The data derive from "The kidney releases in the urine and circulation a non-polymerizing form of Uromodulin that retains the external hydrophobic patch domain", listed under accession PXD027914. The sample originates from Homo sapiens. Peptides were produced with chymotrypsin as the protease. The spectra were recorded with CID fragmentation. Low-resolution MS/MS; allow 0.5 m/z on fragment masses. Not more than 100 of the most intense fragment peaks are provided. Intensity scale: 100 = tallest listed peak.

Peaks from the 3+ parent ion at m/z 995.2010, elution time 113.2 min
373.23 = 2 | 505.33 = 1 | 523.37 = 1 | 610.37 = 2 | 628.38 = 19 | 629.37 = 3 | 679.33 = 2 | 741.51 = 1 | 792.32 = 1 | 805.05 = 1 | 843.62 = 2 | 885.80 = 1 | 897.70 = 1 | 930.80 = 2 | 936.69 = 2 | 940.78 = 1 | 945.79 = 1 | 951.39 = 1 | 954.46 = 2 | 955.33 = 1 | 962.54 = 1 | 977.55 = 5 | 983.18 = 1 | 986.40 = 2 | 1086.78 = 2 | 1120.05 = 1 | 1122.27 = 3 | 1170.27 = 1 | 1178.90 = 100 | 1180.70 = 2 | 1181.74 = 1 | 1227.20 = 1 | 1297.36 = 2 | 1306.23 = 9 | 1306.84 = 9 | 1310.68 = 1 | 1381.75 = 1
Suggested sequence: HIQIPSGIVEITSPNVGTDGRALPGTPVAS
Certainty: 0.90
Chemical formula: C130H215N37O43; Calculated monoisotopic mass: 2982.5774 Da; Intensity explained: 72%; Backbone bonds with an ion: 3 of 29; Taxon: Homo sapiens; Neutral mass: 2982.581 Da; Peptide ends: one end was not made by the enzyme
Peak identities:
- b23(2+), 1178.90
- y7, 628.38
- b26(2+), 1306.23
- y7+i, 629.37
- b22(2+), 1122.27
- y7-18, 610.37